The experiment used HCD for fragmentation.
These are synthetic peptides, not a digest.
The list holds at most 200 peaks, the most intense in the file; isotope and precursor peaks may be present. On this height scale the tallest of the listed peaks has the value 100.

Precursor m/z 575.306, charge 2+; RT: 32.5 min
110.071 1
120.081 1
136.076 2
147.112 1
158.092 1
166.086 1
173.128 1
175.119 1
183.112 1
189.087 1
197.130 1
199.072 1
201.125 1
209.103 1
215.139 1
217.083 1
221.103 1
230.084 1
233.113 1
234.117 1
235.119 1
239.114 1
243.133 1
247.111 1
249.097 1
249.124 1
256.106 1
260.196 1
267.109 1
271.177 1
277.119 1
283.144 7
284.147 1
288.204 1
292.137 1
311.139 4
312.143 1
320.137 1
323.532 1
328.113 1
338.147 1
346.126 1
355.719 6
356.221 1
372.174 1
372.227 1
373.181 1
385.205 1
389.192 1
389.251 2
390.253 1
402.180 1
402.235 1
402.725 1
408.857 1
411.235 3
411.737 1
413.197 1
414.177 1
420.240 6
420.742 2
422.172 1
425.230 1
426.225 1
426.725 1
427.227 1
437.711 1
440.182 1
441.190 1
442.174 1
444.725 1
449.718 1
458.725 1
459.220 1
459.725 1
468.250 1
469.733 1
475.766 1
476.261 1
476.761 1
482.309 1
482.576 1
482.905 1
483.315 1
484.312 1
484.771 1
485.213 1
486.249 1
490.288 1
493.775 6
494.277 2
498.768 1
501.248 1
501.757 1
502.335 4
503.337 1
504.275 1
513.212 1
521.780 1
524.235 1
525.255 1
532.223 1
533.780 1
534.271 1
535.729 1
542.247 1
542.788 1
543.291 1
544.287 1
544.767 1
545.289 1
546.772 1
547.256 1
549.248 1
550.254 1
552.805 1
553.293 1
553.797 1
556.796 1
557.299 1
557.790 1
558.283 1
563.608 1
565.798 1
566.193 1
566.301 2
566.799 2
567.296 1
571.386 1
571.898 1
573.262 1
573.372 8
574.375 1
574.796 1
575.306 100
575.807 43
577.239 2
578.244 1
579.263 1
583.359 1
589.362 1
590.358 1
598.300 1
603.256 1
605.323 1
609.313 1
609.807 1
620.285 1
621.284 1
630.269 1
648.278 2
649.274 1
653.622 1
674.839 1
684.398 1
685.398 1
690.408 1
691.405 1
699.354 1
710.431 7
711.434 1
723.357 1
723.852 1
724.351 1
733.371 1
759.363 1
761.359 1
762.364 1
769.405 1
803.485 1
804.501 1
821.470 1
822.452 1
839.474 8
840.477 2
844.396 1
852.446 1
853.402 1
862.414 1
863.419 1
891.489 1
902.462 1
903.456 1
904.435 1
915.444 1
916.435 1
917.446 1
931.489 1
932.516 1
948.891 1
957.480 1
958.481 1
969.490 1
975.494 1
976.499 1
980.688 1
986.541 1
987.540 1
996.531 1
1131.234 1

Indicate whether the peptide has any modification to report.
Negative.

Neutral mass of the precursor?
The expression (m/z − 1.00728) × 2 evaluates to 1148.597 Da.

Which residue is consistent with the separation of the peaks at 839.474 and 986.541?
Difference 147.067, in line with phenylalanine (F) (residue mass 147.068).

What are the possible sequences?
YFEHALTLR - very high

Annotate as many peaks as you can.
110.071 -> H immonium, 120.081 -> F immonium, 136.076 -> Y immonium, 158.092 -> y1-NH3, 175.119 -> y1, 197.130 -> int. LT-H2O, 209.103 -> int. HA, 215.139 -> int. LT, 239.114 -> int. EH-CO, 249.097 -> int. EH-H2O, 249.124 -> int. FE-CO, 267.109 -> int. EH, 271.177 -> y2-NH3, 277.119 -> int. FE, 283.144 -> a2, 284.147 -> a2 isotope, 288.204 -> y2, 311.139 -> b2, 312.143 -> b2 isotope, 320.137 -> int. EHA-H2O, 338.147 -> int. EHA, 355.719 -> y6^2, 356.221 -> y6^2 isotope, 372.227 -> y3-NH3, 389.251 -> y3, 390.253 -> y3 isotope, 411.235 -> y7-H2O^2, 411.737 -> y7-H2O^2 isotope, 414.177 -> int. FEH, 420.240 -> y7^2, 420.742 -> y7^2 isotope, 422.172 -> b3-H2O, 440.182 -> b3, 484.771 -> y8-H2O^2, 485.213 -> int. FEHA, 493.775 -> y8^2, 494.277 -> y8^2 isotope, 502.335 -> y4, 503.337 -> y4 isotope, 549.248 -> a4, 550.254 -> a4 isotope, 566.301 -> precursor-H2O^2, 566.799 -> precursor-H2O^2 isotope, 567.296 -> precursor-H2O^2 2nd isotope, 573.372 -> y5, 574.375 -> y5 isotope, 575.306 -> precursor^2, 575.807 -> precursor^2 isotope, 577.239 -> b4, 578.244 -> b4 isotope, 620.285 -> a5, 621.284 -> a5 isotope, 630.269 -> b5-H2O, 648.278 -> b5, 710.431 -> y6, 711.434 -> y6 isotope, 733.371 -> a6, 761.359 -> b6, 762.364 -> b6 isotope, 821.470 -> y7-H2O, 822.452 -> y7-NH3, 839.474 -> y7, 840.477 -> y7 isotope, 844.396 -> b7-H2O, 862.414 -> b7, 863.419 -> b7 isotope, 957.480 -> b8-H2O, 958.481 -> b8-H2O isotope, 975.494 -> b8, 976.499 -> b8 isotope, 986.541 -> y8, 987.540 -> y8 isotope

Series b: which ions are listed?
b2, b3, b4, b5, b6, b7 and b8.

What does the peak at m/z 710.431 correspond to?
m/z 710.431 represents y6, namely the last 6 residues (HALTLR), charge 1+.

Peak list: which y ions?
y1, y2, y3, y4, y5, y6, y7 and y8.